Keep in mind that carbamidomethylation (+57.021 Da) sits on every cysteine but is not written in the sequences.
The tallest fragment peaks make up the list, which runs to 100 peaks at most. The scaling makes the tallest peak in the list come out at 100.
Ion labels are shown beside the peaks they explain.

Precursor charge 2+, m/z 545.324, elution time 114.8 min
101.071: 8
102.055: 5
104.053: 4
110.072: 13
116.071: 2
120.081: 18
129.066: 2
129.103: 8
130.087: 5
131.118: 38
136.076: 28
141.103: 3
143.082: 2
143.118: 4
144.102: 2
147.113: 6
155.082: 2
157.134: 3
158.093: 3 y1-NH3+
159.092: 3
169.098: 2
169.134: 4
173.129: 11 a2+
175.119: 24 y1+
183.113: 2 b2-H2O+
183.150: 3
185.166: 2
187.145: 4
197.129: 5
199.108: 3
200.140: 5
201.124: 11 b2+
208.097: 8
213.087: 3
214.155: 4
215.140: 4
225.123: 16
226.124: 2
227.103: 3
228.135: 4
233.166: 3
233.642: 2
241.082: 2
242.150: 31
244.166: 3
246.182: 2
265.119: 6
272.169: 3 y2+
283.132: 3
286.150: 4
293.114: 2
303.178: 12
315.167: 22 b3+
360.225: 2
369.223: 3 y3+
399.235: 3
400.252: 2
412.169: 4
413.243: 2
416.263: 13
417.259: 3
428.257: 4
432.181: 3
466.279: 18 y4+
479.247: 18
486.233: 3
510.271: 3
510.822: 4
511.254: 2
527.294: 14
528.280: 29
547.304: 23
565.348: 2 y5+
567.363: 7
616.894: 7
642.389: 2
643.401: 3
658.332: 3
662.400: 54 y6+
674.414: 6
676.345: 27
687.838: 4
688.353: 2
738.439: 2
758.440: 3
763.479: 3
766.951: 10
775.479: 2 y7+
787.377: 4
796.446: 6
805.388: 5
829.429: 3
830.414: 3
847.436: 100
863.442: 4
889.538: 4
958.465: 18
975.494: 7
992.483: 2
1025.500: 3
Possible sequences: {"SLNLPVPPPR": 0.99}
Mods: none
Formula: C50H84N14O13
Explained intensity: 19%
Measured neutral mass: 1088.633 Da
Peptide ends: one end was not made by the enzyme
Order not shown by the fragments: S1-L2

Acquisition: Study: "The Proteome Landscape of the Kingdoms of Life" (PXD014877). Recorded for this sample: organism: Gallus gallus; fraction: high-pH fraction 7. Digestion was done with trypsin. The measurements used Q Exactive as the mass spectrometer and HCD for fragmentation.